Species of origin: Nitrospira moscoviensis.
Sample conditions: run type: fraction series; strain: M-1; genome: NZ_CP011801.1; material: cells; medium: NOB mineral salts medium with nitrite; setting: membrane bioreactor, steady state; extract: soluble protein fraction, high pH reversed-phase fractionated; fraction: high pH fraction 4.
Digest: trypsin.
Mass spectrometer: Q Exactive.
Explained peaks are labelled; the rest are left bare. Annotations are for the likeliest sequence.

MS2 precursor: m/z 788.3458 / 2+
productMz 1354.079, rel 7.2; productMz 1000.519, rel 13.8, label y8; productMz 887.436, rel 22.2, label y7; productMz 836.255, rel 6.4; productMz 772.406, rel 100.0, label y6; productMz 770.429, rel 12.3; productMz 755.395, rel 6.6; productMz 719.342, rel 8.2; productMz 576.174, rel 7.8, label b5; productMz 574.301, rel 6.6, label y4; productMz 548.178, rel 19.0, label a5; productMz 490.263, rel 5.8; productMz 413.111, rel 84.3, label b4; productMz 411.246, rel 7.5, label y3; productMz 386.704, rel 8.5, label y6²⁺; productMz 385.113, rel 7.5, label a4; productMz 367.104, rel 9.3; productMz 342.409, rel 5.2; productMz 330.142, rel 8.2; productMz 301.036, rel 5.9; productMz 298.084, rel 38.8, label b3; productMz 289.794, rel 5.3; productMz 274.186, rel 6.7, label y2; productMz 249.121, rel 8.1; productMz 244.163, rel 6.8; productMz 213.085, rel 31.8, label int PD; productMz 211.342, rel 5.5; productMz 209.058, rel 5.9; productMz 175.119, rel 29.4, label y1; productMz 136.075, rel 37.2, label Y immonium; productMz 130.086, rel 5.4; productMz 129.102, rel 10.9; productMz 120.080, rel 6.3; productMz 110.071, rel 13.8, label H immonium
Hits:
  C(+39.99)GPDYLDPTYHVR (prob. 70%)
  something else (prob. 30%)
Precursor neutral mass: 1574.677 Da